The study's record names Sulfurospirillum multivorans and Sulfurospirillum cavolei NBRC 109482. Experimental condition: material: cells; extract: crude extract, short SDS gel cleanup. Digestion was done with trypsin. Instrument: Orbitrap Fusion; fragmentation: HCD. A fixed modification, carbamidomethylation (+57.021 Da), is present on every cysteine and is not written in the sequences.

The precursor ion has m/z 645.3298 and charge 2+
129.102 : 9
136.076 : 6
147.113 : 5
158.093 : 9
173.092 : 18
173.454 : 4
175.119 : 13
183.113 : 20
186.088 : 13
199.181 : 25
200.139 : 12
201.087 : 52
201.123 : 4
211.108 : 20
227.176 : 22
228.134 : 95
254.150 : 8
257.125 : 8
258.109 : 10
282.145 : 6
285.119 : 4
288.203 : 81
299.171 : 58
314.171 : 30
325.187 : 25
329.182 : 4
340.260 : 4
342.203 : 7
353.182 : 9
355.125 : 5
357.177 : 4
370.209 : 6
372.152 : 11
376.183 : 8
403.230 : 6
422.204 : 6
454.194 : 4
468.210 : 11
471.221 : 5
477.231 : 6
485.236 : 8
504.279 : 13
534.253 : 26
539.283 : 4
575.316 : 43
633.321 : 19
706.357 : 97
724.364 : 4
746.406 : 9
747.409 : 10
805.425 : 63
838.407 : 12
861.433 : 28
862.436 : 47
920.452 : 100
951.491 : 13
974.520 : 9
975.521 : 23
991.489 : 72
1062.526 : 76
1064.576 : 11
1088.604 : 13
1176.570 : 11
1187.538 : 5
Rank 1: LNAADVMATDLR 99%
Mods: none
Calculated monoisotopic mass: 1288.6445 Da
Cleavages seen: 11 of 11
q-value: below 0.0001
Source protein: UDP-N-acetylglucosamine 1-carboxyvinyltransferase (murA, A0AA86ANM3)
Species: Sulfurospirillum multivorans
Residues the ladder does not order: none
Peak identities: 158.093 (y1-NH3) | 173.092 (internal AT) | 175.119 (y1) | 186.088 (internal NA) | 200.139 (a2) | 211.108 (b2-NH3) | 228.134 (b2) | 257.125 (internal NAA) | 258.109 (internal AAD) | 282.145 (b3-NH3) | 288.203 (y2) | 299.171 (b3) | 353.182 (b4-NH3) | 357.177 (internal AADV) | 370.209 (b4) | 372.152 (internal NAAD) | 403.230 (y3) | 468.210 (b5-NH3) | 485.236 (b5) | 504.279 (y4) | 575.316 (y5) | 706.357 (y6) | 805.425 (y7) | 920.452 (y8) | 991.489 (y9) | 1062.526 (y10) | 1176.570 (y11)
Likely interfering peptide: AELIDIVGTGGDK/2 at m/z 644.34, with 147.113 (y1) | 201.087 (b2) | 314.171 (b3) | 376.183 (y4) | 477.231 (y5) | 534.253 (y6) | 633.321 (y7) | 746.406 (y8) | 861.433 (y9) | 974.520 (y10)